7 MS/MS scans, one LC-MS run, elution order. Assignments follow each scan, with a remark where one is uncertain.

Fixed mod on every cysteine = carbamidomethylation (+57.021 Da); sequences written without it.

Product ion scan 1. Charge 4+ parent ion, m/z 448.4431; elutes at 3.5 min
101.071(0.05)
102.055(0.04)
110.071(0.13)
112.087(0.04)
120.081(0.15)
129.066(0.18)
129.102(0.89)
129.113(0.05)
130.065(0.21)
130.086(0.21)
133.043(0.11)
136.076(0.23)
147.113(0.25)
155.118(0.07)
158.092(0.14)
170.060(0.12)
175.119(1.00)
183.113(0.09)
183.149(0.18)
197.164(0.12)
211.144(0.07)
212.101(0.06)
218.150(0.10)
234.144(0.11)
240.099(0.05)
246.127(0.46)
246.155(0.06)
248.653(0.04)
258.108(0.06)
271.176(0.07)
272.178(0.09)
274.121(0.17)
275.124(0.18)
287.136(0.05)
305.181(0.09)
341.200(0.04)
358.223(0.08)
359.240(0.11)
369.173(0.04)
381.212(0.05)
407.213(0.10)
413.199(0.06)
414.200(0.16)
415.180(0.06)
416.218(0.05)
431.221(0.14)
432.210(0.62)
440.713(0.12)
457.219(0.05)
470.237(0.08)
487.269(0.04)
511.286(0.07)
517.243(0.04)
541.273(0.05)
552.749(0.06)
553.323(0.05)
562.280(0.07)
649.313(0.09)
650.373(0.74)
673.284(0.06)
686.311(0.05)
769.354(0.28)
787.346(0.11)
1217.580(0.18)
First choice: none found

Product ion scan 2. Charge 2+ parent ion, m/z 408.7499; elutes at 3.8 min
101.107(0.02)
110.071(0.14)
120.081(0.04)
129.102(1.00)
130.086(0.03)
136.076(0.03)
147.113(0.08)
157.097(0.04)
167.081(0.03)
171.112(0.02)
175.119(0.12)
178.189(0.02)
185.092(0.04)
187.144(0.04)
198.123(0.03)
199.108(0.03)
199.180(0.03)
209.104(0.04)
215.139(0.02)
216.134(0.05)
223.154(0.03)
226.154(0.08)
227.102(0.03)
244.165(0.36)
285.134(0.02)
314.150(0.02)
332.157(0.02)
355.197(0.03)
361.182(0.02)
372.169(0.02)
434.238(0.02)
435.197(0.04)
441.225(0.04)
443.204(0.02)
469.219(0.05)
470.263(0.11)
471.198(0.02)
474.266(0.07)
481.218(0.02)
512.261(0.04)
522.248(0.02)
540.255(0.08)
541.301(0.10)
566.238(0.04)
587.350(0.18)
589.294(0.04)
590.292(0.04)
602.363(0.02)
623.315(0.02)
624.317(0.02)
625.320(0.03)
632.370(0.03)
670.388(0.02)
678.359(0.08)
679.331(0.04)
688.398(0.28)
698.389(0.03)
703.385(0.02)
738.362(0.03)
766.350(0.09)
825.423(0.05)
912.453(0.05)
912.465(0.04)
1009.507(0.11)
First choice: KTLLADR (90%)
Ion assignments:
- 101.107: a_1
- 175.119: y_1
- 361.182: y_3
- 474.266: y_4
- 587.350: y_5
- 670.388: y_6-H2O
- 688.398: y_6

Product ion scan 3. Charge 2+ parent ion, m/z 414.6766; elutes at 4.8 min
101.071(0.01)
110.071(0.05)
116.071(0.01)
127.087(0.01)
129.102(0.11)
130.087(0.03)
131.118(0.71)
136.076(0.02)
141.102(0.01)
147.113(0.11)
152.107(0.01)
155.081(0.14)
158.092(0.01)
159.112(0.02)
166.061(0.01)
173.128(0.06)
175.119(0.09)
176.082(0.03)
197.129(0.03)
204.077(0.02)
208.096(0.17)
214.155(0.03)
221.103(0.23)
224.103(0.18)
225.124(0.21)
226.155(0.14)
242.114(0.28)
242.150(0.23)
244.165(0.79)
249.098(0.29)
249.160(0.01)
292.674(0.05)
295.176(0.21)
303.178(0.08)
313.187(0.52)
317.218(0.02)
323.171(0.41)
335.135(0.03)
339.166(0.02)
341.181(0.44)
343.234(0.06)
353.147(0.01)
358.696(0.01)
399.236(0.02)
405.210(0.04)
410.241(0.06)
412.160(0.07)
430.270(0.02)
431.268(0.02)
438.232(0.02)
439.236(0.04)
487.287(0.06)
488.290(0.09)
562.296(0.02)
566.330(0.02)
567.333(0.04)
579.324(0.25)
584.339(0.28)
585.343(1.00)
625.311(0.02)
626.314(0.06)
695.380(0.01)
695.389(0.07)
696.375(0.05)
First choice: none found

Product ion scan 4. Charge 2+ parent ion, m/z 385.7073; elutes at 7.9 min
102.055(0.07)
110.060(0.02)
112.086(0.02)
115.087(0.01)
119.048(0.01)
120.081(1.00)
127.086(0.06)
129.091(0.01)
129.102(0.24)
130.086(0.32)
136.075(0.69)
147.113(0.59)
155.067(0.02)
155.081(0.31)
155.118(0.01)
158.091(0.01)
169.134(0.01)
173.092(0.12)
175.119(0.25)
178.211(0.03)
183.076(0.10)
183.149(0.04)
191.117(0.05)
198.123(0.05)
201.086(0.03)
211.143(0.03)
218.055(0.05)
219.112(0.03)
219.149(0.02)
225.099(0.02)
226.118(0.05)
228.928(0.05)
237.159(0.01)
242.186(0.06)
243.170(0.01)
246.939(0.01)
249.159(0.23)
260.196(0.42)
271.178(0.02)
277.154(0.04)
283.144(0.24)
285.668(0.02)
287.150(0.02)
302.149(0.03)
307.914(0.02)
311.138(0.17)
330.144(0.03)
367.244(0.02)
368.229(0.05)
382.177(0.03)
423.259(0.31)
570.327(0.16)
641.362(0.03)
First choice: no confident match

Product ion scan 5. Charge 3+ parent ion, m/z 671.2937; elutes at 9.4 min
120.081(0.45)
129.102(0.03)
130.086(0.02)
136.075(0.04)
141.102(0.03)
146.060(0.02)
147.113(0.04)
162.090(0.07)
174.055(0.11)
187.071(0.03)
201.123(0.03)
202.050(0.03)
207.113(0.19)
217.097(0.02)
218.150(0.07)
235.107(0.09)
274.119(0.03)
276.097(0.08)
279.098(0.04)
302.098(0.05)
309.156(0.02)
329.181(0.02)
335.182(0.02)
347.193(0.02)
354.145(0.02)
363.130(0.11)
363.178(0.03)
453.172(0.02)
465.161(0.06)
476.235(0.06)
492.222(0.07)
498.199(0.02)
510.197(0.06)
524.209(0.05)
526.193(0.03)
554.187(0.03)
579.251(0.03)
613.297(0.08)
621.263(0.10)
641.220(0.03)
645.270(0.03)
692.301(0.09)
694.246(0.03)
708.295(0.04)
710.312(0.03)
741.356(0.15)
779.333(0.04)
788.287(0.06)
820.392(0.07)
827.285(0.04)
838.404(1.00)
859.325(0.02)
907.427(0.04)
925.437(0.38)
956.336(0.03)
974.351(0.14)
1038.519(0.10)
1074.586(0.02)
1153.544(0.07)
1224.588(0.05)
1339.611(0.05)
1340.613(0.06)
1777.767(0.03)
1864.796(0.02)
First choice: unknown

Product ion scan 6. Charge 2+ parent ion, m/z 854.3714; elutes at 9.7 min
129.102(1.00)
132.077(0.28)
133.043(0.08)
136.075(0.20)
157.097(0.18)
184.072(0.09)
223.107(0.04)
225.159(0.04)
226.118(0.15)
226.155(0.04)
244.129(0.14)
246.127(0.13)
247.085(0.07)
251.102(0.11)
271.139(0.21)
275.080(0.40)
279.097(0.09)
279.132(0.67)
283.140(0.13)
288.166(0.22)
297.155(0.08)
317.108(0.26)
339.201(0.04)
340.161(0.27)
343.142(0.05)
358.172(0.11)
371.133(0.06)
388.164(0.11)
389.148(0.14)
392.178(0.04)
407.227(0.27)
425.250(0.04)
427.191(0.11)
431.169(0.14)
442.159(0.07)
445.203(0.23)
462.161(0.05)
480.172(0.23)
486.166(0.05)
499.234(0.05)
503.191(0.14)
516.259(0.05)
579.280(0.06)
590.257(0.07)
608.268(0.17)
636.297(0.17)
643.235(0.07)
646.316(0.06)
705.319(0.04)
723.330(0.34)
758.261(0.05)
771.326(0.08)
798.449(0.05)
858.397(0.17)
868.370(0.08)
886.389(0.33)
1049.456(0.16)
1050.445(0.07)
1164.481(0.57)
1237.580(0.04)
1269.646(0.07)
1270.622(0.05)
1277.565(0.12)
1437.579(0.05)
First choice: not identified

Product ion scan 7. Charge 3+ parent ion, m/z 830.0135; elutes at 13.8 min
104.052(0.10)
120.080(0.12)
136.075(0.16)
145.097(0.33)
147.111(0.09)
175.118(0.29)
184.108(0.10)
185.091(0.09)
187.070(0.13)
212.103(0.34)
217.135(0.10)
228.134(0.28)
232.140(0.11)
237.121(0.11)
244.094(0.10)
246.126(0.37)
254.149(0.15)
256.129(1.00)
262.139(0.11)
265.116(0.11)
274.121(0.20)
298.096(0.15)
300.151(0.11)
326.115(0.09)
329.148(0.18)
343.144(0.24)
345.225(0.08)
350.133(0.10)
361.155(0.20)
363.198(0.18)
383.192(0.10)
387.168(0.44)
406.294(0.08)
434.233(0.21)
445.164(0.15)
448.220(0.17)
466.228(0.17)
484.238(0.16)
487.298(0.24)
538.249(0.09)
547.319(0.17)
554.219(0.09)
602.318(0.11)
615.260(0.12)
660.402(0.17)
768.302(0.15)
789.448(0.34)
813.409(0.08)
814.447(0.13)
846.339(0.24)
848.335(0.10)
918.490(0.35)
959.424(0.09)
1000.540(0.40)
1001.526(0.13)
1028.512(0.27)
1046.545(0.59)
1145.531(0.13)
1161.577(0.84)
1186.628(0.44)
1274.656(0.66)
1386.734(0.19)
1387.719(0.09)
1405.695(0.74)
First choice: unknown

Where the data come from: Cell line proteomes, deep-scale with peptide fractionation; LC-MS/MS on an Orbitrap Fusion Lumos; reanalysed with MaxQuant. Proteins were proteolysed with trypsin. The peptides were measured on Orbitrap Fusion Lumos.